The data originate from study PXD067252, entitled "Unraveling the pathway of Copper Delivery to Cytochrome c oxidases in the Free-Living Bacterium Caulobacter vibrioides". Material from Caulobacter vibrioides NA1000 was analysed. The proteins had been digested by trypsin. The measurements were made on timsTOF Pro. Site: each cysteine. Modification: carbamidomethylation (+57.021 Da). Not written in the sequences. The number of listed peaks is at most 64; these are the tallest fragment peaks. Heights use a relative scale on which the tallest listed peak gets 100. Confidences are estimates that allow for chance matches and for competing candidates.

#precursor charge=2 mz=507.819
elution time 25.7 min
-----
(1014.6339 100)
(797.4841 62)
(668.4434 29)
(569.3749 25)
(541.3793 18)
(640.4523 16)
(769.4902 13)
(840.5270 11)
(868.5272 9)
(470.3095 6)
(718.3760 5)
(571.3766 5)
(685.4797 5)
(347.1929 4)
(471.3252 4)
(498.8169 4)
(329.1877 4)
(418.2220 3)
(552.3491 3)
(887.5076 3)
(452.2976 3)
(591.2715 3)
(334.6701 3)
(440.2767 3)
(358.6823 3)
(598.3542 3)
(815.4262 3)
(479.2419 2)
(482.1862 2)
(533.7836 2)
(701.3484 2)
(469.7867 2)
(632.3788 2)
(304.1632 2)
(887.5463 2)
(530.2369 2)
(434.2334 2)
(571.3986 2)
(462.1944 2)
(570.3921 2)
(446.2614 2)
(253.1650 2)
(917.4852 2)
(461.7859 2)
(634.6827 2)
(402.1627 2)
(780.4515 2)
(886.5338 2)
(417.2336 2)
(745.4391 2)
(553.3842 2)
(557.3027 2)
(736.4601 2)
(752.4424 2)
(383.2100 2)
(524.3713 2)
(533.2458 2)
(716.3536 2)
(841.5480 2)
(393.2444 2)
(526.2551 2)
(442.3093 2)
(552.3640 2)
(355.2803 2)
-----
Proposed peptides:
1. RLLSVVEAK | high
Theoretical neutral mass: 1013.6233 Da | Intensity explained: 75% | Bonds covered: 6 of 8 | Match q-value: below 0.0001 | Species: Caulobacter vibrioides
Assigned peaks: 347.1929 -> y3, 446.2614 -> y4, 745.4391 -> y7, 470.3095 -> b4, 569.3749 -> b5, 668.4434 -> b6, 797.4841 -> b7, 868.5272 -> b8, 329.1877 -> y3-H2O, 840.5270 -> y8-H2O, 253.1650 -> b2-NH3, 452.2976 -> b4-H2O, 552.3491 -> b5-NH3, 780.4515 -> b7-NH3, 355.2803 -> a3, 541.3793 -> a5, 640.4523 -> a6, 769.4902 -> a7, 498.8169 -> precursor-H2O²⁺, 1014.6339 -> precursor